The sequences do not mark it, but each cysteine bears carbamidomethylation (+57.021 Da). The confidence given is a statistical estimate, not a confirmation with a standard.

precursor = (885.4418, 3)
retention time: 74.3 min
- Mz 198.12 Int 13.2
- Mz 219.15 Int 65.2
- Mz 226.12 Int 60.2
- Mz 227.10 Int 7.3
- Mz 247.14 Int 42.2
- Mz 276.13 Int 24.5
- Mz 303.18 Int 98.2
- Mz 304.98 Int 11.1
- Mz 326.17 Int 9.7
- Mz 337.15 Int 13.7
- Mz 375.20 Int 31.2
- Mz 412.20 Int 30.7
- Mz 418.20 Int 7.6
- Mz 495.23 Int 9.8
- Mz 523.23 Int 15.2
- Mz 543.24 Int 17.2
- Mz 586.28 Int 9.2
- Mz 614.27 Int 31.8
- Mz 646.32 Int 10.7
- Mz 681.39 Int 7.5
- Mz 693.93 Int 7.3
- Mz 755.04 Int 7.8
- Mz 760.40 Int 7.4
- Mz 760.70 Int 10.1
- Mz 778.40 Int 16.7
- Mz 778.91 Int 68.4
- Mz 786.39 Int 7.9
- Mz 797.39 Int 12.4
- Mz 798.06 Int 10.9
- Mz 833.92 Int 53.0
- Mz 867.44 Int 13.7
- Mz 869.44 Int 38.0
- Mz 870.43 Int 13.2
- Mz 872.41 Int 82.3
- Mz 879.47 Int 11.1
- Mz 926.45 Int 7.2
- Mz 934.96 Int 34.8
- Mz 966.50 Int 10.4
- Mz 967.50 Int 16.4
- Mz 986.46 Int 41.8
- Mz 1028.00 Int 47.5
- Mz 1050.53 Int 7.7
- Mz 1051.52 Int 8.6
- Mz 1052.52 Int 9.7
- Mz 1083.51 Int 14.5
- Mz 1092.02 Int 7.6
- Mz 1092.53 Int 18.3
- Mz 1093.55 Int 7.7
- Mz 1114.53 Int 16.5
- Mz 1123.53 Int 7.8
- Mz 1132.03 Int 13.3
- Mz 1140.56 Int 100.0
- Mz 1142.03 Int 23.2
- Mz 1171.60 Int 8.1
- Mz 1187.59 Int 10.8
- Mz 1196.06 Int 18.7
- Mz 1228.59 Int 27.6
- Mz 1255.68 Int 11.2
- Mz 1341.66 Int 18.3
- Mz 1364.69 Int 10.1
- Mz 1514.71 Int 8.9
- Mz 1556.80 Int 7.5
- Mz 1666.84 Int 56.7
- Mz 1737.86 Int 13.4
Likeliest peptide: VFQPQWMAPEVLNKNPEEVDQR
Estimated confidence: 99%
Mods: none
Elemental formula: C118H180N32O36S
Matched intensity: 74%
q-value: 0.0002
Peak labels: 198.12 -> internal-QP-CO | 219.15 -> a2 | 226.12 -> internal-QP | 227.10 -> internal-PE | 247.14 -> b2 | 276.13 -> internal-FQ | 303.18 -> y2 | 326.17 -> internal-PEV | 375.20 -> b3 | 412.20 -> internal-PQW | 418.20 -> y3 | 543.24 -> internal-PQWM | 614.27 -> internal-PQWMA | 646.32 -> y5 | 681.39 -> internal-PEVLNK | 760.70 -> y19+++ | 786.39 -> b6 | 833.92 -> y14++ | 869.44 -> y15++ | 872.41 -> y7 | 926.45 -> y16-NH3++ | 934.96 -> y16++ | 986.46 -> y8 | 1028.00 -> y17++ | 1083.51 -> y18-NH3++ | 1092.02 -> y18++ | 1092.53 -> y18++ M+1 | 1114.53 -> y9 | 1132.03 -> y19-NH3++ | 1140.56 -> y19++ | 1196.06 -> y20-NH3++ | 1228.59 -> y10 | 1341.66 -> y11 | 1666.84 -> y14 | 1737.86 -> y15

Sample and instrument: The peptides come from proteins digested with trypsin. The mass spectrometer used was Q Exactive HF-X, with HCD as the fragmentation method.